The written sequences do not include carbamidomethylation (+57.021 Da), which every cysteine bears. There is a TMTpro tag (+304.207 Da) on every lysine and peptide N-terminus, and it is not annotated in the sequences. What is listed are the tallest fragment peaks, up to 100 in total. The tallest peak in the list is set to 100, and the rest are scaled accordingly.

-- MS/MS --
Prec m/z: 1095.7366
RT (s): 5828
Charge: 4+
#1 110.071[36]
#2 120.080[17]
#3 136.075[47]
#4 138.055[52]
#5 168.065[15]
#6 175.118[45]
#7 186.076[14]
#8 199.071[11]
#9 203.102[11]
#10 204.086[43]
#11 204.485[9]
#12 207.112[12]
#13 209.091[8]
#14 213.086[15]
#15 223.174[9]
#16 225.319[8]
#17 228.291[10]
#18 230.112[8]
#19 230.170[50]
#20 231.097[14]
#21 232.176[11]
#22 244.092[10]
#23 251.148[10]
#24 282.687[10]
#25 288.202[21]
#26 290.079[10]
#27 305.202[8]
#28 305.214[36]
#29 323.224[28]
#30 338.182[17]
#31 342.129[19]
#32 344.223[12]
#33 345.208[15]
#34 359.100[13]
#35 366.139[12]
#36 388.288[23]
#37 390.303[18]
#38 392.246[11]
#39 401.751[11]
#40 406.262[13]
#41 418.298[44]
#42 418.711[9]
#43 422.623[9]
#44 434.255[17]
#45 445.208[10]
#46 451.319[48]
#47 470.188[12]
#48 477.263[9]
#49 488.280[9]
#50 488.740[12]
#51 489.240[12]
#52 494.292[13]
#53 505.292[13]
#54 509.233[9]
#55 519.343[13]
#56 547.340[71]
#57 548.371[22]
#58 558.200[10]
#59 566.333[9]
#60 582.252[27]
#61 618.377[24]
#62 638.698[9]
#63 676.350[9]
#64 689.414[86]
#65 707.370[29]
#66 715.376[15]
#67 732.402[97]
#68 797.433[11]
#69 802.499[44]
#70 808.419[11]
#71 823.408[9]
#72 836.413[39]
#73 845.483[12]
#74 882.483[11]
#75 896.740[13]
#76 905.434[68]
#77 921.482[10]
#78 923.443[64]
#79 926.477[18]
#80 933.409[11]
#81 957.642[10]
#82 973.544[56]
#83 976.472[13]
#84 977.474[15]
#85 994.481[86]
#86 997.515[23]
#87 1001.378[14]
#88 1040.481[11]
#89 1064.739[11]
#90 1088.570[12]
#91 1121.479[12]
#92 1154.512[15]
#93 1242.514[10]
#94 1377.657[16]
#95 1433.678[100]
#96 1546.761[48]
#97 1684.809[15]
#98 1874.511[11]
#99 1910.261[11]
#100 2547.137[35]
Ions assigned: 175.118 y1; 288.202 y2; 488.280 y4; 732.402 y6; 845.483 y7; 973.544 y8; 1088.570 y9; 1433.678 y12; 1546.761 y13; 2547.137 y21; 418.298 b1; 547.340 b2; 707.370 b3; 836.413 b4; 923.443 b5; 994.481 b6; 1154.512 b7; 715.376 y6-NH3; 905.434 b5-H2O; 976.472 b6-H2O; 390.303 a1; 519.343 a2; 808.419 a4; 203.102 internal-TE-CO; 213.086 internal-PD; 231.097 internal-TE; 244.092 internal-QD; 251.148 internal-HL; 290.079 internal-EC; 342.129 internal-PDE; 445.208 internal-PFAE; 470.188 internal-QPDE; 110.071 Imm-H; 120.080 Imm-F; 136.075 Imm-Y; 305.214 cleaved tag; 977.474 b6-H2O iso1
First choice: LECESACTEAYSQPDEQYACHLGCQDQLPFAELR 0.99
Chemical formula: C178[13C]7H280N48[15N]2O65S4
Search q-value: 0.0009
Observed mass: 4378.917 Da
Stretches of unproven order: T8-Q13, P14-H21, G23-Q25, P29-F30, A31-E32

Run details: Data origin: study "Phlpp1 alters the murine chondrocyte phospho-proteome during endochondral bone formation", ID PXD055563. The analysed material came from Mus musculus. Recorded for this sample: material: chondrocytes; extract: total protein (unenriched); fraction: 01. The digestion used trypsin. Measurements were performed with Orbitrap Fusion Lumos as the instrument.